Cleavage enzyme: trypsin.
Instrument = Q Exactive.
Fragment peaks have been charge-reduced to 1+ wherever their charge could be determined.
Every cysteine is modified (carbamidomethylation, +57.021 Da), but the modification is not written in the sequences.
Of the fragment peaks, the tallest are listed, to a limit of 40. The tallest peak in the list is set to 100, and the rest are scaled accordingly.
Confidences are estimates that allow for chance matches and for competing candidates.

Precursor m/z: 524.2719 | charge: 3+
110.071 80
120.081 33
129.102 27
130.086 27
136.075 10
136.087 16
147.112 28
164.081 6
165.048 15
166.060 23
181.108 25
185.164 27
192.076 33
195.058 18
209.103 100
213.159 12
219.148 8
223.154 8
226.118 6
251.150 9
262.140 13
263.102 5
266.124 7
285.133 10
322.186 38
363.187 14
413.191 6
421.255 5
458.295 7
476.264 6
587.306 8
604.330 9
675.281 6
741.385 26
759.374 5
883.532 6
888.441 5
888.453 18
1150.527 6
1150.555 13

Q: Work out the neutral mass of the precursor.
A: 1569.794 Da, the result of (m/z minus 1.00728) times 3.

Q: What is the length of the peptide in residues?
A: Length: 13 residues.

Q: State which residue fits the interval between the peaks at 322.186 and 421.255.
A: With a residue mass of 99.068, valine (V) matches the gap of 99.069.

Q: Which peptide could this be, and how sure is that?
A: AHLVFDFHQITDK
Estimated probability: 0.99

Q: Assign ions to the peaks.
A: {"b2": 209.103, "imm H": 110.071, "b3": 322.186, "imm F": 120.081, "y1": 147.112, "int(LV-CO)": 185.164, "y1-H2O": 129.102, "y1-NH3": 130.086, "y6": 741.385, "a2": 181.108, "y7": 888.453, "y3": 363.187, "y9": 1150.555, "y2": 262.140, "int(LV)": 213.159, "int(FH)": 285.133, "int(HL)": 251.150, "y5": 604.330, "y5-NH3": 587.306, "int(HL-CO)": 223.154, "int(HQ)": 266.124, "int(FHQ)": 413.191, "b4": 421.255, "int(FD)": 263.102}

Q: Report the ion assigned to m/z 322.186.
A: The ion observed at m/z 322.186 is b3. It represents the first 3 residues (AHL), charge 1+.